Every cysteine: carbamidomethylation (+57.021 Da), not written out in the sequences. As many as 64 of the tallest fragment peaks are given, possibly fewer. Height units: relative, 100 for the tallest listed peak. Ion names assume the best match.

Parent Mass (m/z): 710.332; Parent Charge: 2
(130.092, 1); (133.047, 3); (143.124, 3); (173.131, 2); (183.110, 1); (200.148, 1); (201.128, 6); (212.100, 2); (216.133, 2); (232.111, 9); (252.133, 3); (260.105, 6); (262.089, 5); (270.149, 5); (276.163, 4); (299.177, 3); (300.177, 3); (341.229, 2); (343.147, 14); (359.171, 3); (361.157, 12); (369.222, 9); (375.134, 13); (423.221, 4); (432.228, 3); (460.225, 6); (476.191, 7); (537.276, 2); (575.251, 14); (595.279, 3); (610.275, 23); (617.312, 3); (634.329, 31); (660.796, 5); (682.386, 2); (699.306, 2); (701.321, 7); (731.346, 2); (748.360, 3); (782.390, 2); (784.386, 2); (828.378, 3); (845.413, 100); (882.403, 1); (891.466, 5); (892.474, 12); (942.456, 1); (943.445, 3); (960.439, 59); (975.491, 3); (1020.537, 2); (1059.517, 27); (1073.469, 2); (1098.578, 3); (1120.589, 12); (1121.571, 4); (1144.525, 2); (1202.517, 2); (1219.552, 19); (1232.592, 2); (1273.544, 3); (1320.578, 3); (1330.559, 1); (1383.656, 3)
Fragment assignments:
y7 845.413
y8 960.439
y5 634.329
y9 1059.517
y10^2+ 610.275
y10 1219.552
b3-H2O 343.147
b5 575.251
int(CVD) 375.134
b3 361.157
int(CV-CO) 232.111
parent-H2O^2+ 701.321
b4 460.225
int(CV) 260.105
y11^2+ 660.796
y3 423.221
y11 1320.578
int(PNF) 359.171
a4 432.228
y6 748.360
y7-NH3 828.378
b11 1273.544
y6-NH3 731.346
b10 1144.525
y4 537.276
a2 173.131
int(PNPNFE) 699.306
y10-NH3 1202.517
b2-H2O 183.110
Candidate: VTCVDPNPNFEK (prob. 0.99)
Chemical formula: C61H94N16O21S; Order not shown by the fragments: none

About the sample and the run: Digested with trypsin.